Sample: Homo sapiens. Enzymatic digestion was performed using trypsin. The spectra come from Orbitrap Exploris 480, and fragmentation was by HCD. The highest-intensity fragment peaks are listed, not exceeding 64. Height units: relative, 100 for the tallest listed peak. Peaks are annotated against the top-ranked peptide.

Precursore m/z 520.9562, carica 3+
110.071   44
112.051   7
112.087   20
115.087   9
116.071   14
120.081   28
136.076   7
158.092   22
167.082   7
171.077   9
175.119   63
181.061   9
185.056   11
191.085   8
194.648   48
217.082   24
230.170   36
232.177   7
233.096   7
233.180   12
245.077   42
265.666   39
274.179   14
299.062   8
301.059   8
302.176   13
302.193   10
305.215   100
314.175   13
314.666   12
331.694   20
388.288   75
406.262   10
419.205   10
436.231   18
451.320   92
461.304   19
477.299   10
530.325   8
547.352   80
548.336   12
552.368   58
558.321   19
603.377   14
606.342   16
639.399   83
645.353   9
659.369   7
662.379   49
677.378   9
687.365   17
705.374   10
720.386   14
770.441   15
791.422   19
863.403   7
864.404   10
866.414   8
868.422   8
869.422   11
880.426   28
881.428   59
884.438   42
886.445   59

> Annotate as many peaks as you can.
mz,ion
451.320,y1+
552.368,y2+
639.399,y3+
770.441,y4+
547.352,b2+
274.179,b2++
662.379,b3+
331.694,b3++
791.422,b4+
530.325,b2-NH3+
265.666,b2-NH3++
645.353,b3-NH3+
659.369,K[+304.2071]DE-H2O internal
677.378,K[+304.2071]DE internal
305.215,whole tag

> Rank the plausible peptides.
{"NK[+304.2071]DEMSTK[+304.2071]": 0.99}

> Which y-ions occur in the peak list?
y1, y2, y3 and y4.

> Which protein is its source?
Plakophilin-3 (PKP3, Q9Y446), residues 688 to 695.

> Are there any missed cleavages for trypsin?
Missed sites: 1, after K2.